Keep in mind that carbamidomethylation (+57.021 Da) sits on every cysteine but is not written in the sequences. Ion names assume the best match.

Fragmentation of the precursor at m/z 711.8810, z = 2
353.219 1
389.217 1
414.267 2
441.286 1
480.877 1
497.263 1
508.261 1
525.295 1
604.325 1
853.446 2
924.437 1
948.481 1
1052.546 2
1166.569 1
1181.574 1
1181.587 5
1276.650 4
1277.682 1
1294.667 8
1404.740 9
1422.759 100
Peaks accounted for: [(853.446, "y7"), (1052.546, "y9 +AQ"), (1181.574, "y10 +E"), (1294.667, "y11 +L"), (948.481, "b8"), (1276.650, "b11 +LQS"), (353.219, "b3-H2O"), (1422.759, "precursor")]
Candidates, best first:
#1 KLEAQVQELQSK with a sodium ion in place of a proton (+21.982 Da) (unlocalised) (40%)
Observed mass: 1421.747 Da

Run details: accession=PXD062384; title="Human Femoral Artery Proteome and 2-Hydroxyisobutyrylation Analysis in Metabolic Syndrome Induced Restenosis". Organism of origin: Homo sapiens. Proteins were proteolysed with trypsin. Instrument used: timsTOF Pro. The software merged each recognised isotope cluster into one peak at charge 1.